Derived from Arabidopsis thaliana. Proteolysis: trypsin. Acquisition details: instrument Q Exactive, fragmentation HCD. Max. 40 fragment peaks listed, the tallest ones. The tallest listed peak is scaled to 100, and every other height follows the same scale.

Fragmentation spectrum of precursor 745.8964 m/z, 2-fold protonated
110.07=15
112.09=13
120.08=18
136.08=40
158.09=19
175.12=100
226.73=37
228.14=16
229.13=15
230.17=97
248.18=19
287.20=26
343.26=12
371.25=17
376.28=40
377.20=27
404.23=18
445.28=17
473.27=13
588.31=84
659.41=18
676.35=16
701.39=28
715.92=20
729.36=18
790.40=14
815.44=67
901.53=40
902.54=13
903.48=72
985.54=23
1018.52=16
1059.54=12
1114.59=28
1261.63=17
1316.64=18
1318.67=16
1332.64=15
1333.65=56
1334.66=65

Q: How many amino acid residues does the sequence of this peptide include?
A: Length: 11 residues.

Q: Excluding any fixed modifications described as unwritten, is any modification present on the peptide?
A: Yes, it carries a TMT 6/10/11-plex tag on the N-terminus.

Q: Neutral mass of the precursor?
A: That works out to 1489.778 Da: (m/z − 1.00728) × 2.

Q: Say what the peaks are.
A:
y1	175.12
y3	377.20
y6	676.35
y7	790.40
y8	903.48
y9	1018.52
b1	287.20
b3	588.31
b4	701.39
b5	815.44
b7	985.54
b8	1114.59
y1-NH3	158.09
y2-NH3	229.13
a2	445.28
int. LN	228.14
immonium R-NH3	112.09
tag ion	230.17

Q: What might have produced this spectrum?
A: {"(+229.16)-GWDLNLGEMAR": "99%"}

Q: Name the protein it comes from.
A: 6-phosphogluconate dehydrogenase, decarboxylating 3, chloroplastic (PGD3, Q9FFR3), residues 361 to 371; number of other genes with the same peptide: 2.